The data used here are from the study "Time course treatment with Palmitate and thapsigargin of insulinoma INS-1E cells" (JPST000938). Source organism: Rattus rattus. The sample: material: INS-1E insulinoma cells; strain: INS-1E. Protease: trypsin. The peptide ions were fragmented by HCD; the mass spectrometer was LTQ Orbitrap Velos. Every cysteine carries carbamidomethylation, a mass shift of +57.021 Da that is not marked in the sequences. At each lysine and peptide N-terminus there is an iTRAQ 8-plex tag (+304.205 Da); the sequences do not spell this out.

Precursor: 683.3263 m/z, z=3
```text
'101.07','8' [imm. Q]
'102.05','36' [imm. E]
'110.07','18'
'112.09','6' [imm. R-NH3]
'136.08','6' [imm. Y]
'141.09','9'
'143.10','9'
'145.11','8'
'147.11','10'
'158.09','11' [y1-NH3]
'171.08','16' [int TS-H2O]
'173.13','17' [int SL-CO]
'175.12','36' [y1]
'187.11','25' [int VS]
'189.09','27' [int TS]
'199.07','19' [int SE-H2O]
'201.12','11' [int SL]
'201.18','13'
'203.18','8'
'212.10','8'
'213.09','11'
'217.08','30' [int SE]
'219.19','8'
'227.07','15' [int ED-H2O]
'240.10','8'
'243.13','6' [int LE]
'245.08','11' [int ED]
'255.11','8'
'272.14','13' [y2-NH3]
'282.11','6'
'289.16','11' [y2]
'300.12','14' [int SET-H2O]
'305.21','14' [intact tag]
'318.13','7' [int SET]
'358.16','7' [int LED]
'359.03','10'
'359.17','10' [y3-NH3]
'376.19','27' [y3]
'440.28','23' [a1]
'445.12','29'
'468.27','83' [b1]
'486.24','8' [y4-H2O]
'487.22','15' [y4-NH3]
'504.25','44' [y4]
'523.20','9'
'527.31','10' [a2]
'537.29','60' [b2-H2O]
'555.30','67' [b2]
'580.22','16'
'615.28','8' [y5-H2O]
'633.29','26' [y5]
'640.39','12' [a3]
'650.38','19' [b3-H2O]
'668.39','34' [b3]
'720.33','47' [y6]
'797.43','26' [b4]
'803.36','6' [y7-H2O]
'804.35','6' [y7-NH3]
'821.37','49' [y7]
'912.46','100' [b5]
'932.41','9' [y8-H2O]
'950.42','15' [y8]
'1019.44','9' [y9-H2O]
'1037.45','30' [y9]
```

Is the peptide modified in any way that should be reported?
No reportable modification.

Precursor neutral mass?
Multiplying (m/z − 1.00728) by 3 gives a neutral mass of 2046.957 Da.

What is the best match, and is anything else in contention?
YSLEDVSETSEQSNR
Estimated probability: 99%

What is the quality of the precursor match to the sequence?
The m/z calculates to 683.3289, so the error is -3.8 ppm.

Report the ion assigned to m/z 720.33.
Peak m/z 720.33 -> y6: the last 6 residues (SEQSNR), charge 1+.

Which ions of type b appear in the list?
b1, b2, b3, b4 and b5.

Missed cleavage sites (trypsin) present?
Missed cleavages: none.